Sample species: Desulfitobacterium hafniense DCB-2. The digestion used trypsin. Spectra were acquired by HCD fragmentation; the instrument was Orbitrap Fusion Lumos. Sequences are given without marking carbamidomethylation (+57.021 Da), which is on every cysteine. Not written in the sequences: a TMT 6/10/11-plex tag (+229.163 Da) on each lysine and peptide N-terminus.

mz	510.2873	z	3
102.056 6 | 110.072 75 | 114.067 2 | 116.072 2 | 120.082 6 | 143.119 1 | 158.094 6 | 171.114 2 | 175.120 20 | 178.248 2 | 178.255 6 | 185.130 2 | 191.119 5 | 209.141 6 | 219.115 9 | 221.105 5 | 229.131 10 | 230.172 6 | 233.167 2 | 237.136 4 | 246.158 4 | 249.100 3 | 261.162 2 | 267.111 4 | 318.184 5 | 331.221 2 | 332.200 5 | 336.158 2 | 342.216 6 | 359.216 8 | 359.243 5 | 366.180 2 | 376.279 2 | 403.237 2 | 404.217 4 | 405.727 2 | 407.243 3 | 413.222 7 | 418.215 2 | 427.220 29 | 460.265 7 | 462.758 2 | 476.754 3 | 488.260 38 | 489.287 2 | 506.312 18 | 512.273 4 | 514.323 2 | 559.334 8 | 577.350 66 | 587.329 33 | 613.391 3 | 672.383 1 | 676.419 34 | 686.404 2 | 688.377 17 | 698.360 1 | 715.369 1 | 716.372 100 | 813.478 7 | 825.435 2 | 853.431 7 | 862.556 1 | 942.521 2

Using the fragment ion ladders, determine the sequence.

Precursor at m/z 510.2873 and 3+, hence neutral mass 1527.840 Da.

From the C-terminus, the y series, with water plus one proton (19.018) as its origin:
y1 175.120: +156.102 = R
y2 246.158: +71.038 = A
y3 359.243: +113.085 = L/I
y4 506.312: +147.069 = F
y5 577.350: +71.038 = A
y6 676.419: +99.069 = V
y7 813.478: +137.059 = H
y8 942.521: +129.043 = E
Gap between the last y ion and the whole peptide (MH+): 586.33 = an unresolved gap

The b ions, taken from the N-terminus, build up from a proton (1.007):
b1 359.216: +358.209 = E with the terminal +229.16
b2 488.260: +129.044 = E
b3 587.329: +99.069 = V
b4 716.372: +129.043 = E
b5 853.431: +137.059 = H

Peptide matched to the spectrum: EEVEHVAFLAR, computed mass 1527.825 Da. Caveat: nothing in these steps tells L from I.

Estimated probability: 99%
Interpreted peaks: 102.056 -> Imm-E | 110.072 -> Imm-H | 120.082 -> Imm-F | 143.119 -> internal VA-CO | 158.094 -> y_1-NH3+ | 171.114 -> internal VA | 175.120 -> y_1+ | 185.130 -> internal LA | 191.119 -> internal AF-CO | 209.141 -> internal HV-CO | 219.115 -> internal AF | 229.131 -> y_2-NH3+ | 230.172 -> whole tag | 233.167 -> internal FL-CO | 237.136 -> internal HV | 246.158 -> y_2+ | 249.100 -> internal EH-H2O | 261.162 -> internal FL | 267.111 -> internal EH | 318.184 -> internal VAF | 331.221 -> a_1+ | 332.200 -> internal AFL | 342.216 -> y_3-NH3+ | 359.216 -> b_1+ | 359.243 -> y_3+ | 366.180 -> internal VEH | 403.237 -> internal AFLA | 407.243 -> y_7++ | 418.215 -> b_5-H2O++ | 427.220 -> b_5++ | 460.265 -> a_2+ | 462.758 -> y_8-H2O++ | 476.754 -> b_6++ | 488.260 -> b_2+ | 489.287 -> y_4-NH3+ | 506.312 -> y_4+ | 512.273 -> b_7++ | 559.334 -> a_3+ | 577.350 -> y_5+ | 587.329 -> b_3+ | 676.419 -> y_6+ | 688.377 -> a_4+ | 698.360 -> b_4-H2O+ | 716.372 -> b_4+ | 813.478 -> y_7+ | 825.435 -> a_5+ | 853.431 -> b_5+ | 942.521 -> y_8+